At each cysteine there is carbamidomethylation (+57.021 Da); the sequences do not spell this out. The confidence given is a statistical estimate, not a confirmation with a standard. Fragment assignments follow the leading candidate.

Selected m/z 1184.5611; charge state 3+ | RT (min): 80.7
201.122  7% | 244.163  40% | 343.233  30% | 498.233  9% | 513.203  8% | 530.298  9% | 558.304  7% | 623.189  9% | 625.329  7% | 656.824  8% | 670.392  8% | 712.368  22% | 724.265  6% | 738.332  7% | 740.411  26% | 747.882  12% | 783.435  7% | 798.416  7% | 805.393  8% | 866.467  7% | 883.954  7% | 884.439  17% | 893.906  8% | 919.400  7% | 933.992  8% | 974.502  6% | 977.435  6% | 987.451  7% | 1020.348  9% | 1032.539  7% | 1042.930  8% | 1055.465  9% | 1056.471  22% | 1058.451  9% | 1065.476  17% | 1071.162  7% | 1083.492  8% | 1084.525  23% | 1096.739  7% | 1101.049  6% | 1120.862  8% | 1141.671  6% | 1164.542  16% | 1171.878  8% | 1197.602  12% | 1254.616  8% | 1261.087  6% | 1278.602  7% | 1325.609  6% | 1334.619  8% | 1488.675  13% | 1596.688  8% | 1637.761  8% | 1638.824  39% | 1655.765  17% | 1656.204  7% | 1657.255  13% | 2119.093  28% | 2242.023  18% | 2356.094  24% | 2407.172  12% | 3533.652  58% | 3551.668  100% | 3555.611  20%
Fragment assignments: 244.163 = y2; 343.233 = y3; 740.411 = y6; 712.368 = y13 2+; 747.882 = y14 2+; 1638.824 = y16; 883.954 = y17 2+; 2119.093 = y21; 1261.087 = y25 2+; 1488.675 = y28 2+; 2242.023 = b21; 2356.094 = b23; 974.502 = y19-NH3 2+; 201.122 = a2; 3551.668 = prec
Potential peptides:
1. DLLSFYEYDGDN[Deamidated]GPVVQGSALGGLNNDPNWVPK [0.60]
2. DLLSFYEYDGDNGPVVQGSALGGLNN[Deamidated]DPNWVPK [0.05]
3. DLLSFYEYDGDNGPVVQGSALGGLN[Deamidated]NDPNWVPK [0.05]
Too few site-determining ions to place the modification firmly.
Precursor neutral mass: 3550.661 Da

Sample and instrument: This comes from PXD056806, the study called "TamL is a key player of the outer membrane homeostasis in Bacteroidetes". Sampled organism(s): Flavobacterium johnsoniae. Recorded for this sample: medium: CYE medium. Protein cleavage by trypsin. The experiment used timsTOF Pro as its mass spectrometer.